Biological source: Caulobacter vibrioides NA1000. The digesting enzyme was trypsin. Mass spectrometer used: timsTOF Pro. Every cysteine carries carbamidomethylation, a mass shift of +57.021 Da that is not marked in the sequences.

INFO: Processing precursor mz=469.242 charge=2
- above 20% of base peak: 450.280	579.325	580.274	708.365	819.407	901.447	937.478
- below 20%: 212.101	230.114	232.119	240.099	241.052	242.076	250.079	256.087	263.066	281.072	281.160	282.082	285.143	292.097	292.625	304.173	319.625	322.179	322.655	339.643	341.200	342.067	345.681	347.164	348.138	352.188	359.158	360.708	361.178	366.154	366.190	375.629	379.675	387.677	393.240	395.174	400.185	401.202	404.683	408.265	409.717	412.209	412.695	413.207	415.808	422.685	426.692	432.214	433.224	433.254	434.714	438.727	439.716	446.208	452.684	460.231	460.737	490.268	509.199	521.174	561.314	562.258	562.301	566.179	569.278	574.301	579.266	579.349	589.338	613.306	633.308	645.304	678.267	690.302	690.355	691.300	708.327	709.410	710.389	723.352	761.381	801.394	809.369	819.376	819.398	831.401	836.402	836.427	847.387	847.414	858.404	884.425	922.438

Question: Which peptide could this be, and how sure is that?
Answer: TQEEFRK
Match confidence: strong

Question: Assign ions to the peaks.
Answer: 450.280 y3 +FRK | 579.325 y4 +E | 708.365 y5 +E | 836.427 y6 +Q | 230.114 b2 +TQ | 359.158 b3 +E | 433.254 y3-NH3 | 561.314 y4-H2O | 562.301 y4-NH3 | 281.160 y4-H2O²⁺ | 690.355 y5-H2O | 345.681 y5-H2O²⁺ | 819.398 y6-NH3 | 409.717 y6-H2O²⁺ | 212.101 b2-H2O | 387.677 b6-NH3²⁺ | 460.231 precursor-H2O²⁺ | 937.478 precursor | 562.258 EEFR internal | 460.737 precursor-H2O²⁺ 13C

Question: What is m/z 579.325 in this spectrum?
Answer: m/z 579.325, ion y4, the last 4 residues (EFRK), charge 1+.

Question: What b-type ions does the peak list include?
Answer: b2 and b3.

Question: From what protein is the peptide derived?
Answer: Pyridine nucleotide-disulfide oxidoreductase domain-containing protein 2 (CCNA_03221, A0A0H3CEC1), residues 109 to 115.

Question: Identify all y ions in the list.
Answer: y3, y4, y5 and y6.